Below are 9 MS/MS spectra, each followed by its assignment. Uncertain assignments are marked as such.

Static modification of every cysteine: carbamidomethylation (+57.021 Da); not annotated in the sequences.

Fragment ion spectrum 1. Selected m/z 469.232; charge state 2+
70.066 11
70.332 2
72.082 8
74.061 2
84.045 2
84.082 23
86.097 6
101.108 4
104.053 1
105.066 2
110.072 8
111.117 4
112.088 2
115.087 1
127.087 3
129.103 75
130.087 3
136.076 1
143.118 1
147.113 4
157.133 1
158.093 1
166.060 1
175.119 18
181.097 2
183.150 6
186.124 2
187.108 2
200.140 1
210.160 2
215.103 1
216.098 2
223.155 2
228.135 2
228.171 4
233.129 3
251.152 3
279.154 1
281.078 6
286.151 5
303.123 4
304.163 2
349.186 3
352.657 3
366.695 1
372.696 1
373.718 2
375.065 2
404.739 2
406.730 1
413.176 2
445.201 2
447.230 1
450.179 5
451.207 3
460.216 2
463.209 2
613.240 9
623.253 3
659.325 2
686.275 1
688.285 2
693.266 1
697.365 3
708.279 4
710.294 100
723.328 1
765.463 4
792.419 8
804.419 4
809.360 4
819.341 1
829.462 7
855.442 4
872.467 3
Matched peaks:
y1: 175.119
y3: 450.179
y4: 613.240
y5: 710.294
y6: 809.360
b2: 228.171
y1-NH3: 158.093
y5-NH3: 693.266
b2-H2O: 210.160
a1: 101.108
Imm-P: 70.066
Imm-V: 72.082
Imm-K-NH3: 84.082
Imm-R-NH3: 112.088
Imm-Y: 136.076
Possible peptides: {"KVPYCDR": "probable"}
Formula: C40H64N12O12S
Calculated mass: 936.4487 Da
Precursor neutral mass: 936.449 Da

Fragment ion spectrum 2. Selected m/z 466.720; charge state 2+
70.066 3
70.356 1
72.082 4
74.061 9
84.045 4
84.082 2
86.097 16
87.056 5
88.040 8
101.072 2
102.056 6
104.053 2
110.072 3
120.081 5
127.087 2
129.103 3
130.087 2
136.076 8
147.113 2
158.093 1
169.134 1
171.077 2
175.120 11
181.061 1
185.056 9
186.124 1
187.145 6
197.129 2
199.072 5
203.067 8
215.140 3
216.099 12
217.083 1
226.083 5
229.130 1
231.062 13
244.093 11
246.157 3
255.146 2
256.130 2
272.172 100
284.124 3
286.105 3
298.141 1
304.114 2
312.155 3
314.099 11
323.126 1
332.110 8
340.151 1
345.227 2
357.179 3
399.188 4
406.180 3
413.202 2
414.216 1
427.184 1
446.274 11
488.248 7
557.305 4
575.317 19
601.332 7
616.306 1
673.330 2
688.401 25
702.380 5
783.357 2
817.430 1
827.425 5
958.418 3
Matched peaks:
y1: 175.120
y2: 272.172
y4: 488.248
y5: 601.332
y6: 702.380
b2: 231.062
b3: 332.110
y1-NH3: 158.093
y2-NH3: 255.146
b3-H2O: 314.099
b4-H2O: 427.184
a1: 88.040
a2: 203.067
a3: 304.114
int. TL-CO: 187.145
int. TL-H2O: 197.129
int. DT-H2O: 199.072
int. TL: 215.140
int. DT: 217.083
Imm-P: 70.066
Imm-T: 74.061
Imm-L/I: 86.097
Possible peptides: {"DDTLTDPR": "probable"}
Formula: C37H61N11O17
Calculated mass: 931.4247 Da
Precursor neutral mass: 931.425 Da

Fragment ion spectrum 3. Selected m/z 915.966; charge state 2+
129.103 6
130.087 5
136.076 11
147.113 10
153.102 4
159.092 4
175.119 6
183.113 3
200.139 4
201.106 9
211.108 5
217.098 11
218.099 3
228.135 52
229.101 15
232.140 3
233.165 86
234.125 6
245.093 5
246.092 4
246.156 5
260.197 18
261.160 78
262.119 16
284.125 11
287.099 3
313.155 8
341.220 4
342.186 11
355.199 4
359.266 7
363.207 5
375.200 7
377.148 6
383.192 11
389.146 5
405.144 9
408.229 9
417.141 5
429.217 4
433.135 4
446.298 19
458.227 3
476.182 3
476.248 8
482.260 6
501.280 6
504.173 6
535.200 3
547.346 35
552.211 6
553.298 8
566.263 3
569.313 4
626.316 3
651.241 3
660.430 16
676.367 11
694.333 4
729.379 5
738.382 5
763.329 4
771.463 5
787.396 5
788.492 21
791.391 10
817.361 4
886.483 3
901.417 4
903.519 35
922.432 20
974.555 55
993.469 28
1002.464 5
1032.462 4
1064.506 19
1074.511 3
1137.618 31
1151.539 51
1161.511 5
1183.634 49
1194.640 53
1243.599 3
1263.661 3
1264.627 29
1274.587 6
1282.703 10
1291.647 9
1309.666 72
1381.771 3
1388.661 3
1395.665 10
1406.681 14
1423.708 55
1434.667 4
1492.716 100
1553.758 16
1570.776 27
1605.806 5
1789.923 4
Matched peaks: none
Possible peptides: unidentified
Precursor neutral mass: 1829.917 Da

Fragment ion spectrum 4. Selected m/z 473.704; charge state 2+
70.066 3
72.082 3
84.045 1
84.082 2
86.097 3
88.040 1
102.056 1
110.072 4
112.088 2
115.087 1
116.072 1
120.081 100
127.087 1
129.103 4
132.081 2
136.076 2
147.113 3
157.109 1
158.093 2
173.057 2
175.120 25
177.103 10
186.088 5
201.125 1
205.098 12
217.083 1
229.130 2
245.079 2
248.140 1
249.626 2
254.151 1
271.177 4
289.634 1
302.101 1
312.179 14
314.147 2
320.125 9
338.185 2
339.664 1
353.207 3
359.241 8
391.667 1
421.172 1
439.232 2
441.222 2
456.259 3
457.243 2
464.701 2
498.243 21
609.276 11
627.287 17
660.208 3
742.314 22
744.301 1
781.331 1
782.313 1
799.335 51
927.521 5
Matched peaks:
y1: 175.120
y2: 312.179
y3: 441.222
y4: 498.243
y4++: 249.626
y5: 627.287
y5++: 314.147
y6: 742.314
y7: 799.335
b2: 205.098
b3: 320.125
y1-H2O: 157.109
y1-NH3: 158.093
y5-H2O: 609.276
y7-H2O: 781.331
y7-NH3: 782.313
a2: 177.103
p-H2O++: 464.701
int. GD: 173.057
int. DE-CO: 217.083
int. DE: 245.079
int. GDE: 302.101
Imm-E-H2O: 84.045
Imm-D: 88.040
Imm-E: 102.056
Imm-H: 110.072
Imm-R-NH3: 112.088
Imm-F: 120.081
Possible peptides: {"FGDEGEHR": "confident"}
Formula: C39H55N13O15
Calculated mass: 945.3941 Da
Precursor neutral mass: 945.393 Da

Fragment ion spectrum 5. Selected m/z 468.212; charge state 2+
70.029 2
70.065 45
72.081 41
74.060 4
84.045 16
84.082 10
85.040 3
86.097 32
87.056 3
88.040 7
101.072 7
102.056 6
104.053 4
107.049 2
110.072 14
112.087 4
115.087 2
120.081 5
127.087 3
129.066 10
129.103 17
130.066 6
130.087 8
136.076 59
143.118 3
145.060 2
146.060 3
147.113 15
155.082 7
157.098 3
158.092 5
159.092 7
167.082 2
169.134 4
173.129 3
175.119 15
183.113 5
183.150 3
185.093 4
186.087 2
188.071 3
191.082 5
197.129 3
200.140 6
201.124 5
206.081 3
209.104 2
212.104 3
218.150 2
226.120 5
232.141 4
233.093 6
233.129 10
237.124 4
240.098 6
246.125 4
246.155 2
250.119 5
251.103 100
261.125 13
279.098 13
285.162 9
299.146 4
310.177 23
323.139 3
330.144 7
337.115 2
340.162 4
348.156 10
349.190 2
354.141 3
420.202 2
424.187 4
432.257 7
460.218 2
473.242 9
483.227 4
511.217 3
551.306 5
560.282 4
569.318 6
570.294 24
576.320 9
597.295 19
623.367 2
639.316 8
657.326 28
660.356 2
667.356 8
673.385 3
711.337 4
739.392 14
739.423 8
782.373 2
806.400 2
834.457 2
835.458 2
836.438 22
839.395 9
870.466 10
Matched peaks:
y1: 147.113
y2: 310.177
y3: 473.242
y4: 570.294
y5: 657.326
b2: 279.098
y1-H2O: 129.103
y1-NH3: 130.087
y5-H2O: 639.316
a1: 88.040
a2: 251.103
int. YSP-H2O: 330.144
int. YSP: 348.156
int. PYY: 424.187
int. YSPY: 511.217
Imm-P: 70.065
Imm-K-NH3: 84.082
Imm-Y: 136.076
Possible peptides: {"DYSPYYK": "probable"}
Formula: C45H58N8O14
Calculated mass: 934.4072 Da
Precursor neutral mass: 934.409 Da

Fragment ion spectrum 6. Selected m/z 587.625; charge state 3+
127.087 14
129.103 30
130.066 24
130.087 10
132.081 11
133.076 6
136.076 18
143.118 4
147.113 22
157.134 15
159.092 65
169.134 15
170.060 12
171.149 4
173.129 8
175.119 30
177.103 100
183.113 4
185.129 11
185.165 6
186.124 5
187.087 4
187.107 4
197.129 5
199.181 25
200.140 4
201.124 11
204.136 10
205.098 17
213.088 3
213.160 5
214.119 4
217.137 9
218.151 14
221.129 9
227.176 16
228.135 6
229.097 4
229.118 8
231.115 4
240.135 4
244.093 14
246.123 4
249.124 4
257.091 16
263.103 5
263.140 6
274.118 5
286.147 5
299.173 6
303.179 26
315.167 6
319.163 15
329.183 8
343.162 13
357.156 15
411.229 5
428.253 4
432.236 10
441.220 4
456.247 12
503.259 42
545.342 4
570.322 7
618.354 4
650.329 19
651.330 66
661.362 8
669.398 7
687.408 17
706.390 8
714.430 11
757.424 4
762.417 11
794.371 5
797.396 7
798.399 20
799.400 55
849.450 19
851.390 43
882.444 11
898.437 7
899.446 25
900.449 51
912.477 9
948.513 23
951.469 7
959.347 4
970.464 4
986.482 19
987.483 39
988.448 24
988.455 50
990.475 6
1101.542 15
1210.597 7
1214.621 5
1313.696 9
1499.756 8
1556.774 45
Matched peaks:
y1: 147.113
y2: 218.151
y7: 794.371
y8: 851.390
y9: 988.448
y10: 1101.542
y11: 1214.621
y12: 1313.696
y14: 1499.756
y15: 1556.774
b2: 205.098
b13++: 650.329
y1-H2O: 129.103
y1-NH3: 130.087
y2-H2O: 200.140
y2-NH3: 201.124
y3-H2O: 329.183
b2-H2O: 187.087
a2: 177.103
int. GGE: 244.093
int. GGEV: 343.162
Possible peptides: {"GFGGEVLLHGANFDEAK": "confident"}
Formula: C79H117N21O25
Calculated mass: 1759.8529 Da
Precursor neutral mass: 1759.853 Da

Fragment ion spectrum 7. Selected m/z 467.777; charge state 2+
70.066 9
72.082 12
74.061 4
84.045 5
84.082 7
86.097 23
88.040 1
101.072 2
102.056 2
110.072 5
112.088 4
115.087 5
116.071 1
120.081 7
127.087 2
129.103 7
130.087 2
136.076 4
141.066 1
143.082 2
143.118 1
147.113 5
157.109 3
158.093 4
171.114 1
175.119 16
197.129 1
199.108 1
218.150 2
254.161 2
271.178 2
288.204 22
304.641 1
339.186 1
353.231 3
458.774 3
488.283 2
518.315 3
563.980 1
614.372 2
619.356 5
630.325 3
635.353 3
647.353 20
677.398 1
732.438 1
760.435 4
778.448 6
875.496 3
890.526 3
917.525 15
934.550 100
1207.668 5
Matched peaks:
y1: 175.119
y2: 288.204
y5: 677.398
y6: 778.448
b4: 518.315
b5: 647.353
b6: 760.435
y1-H2O: 157.109
y1-NH3: 158.093
y2-NH3: 271.178
b3-H2O: 353.231
b5-NH3: 630.325
a5: 619.356
a6: 732.438
p-H2O++: 458.774
p: 934.550
Imm-T: 74.061
Imm-E-H2O: 84.045
Imm-L/I: 86.097
Imm-E: 102.056
Imm-R-NH3: 112.088
Imm-F: 120.081
Possible peptides: {"RTIFELR": "probable"}
Formula: C42H71N13O11
Calculated mass: 933.5396 Da
Precursor neutral mass: 933.539 Da

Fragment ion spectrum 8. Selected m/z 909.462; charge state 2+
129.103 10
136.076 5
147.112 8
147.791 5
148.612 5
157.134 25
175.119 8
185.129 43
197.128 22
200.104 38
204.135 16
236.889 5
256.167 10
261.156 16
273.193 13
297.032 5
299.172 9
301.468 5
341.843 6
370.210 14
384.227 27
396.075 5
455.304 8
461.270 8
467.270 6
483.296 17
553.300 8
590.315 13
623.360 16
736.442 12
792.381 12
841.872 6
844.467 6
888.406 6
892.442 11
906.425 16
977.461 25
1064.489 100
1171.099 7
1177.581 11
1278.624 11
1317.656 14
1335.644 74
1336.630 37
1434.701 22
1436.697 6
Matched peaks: none
Possible peptides: none found
Precursor neutral mass: 1816.909 Da

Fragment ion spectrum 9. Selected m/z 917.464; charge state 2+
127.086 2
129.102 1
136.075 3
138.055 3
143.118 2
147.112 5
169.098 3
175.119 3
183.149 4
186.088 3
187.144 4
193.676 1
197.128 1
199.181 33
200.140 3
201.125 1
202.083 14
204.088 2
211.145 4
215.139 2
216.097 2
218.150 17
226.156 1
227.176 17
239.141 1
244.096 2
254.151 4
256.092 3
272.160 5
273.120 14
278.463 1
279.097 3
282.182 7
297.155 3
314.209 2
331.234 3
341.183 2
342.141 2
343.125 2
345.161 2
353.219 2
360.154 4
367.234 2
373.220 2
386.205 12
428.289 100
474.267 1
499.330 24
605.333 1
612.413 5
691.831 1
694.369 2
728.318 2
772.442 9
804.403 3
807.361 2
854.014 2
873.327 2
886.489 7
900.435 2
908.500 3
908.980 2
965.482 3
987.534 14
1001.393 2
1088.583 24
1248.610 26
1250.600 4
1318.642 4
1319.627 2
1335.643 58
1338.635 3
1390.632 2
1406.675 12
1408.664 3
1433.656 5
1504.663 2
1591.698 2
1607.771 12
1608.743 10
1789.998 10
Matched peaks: none
Possible peptides: unassigned
Precursor neutral mass: 1832.913 Da

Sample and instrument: Biological source: Enterobacter cloacae. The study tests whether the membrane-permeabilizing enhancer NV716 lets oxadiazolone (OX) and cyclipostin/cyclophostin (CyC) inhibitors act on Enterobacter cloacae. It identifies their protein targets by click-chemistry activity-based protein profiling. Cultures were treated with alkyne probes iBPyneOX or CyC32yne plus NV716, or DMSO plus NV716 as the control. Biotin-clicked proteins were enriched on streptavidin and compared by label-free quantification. For digestion, trypsin was used. The instrument in this experiment was Q Exactive Plus. Processing: isotope clusters collapsed and converted to charge 1; other peaks left as measured.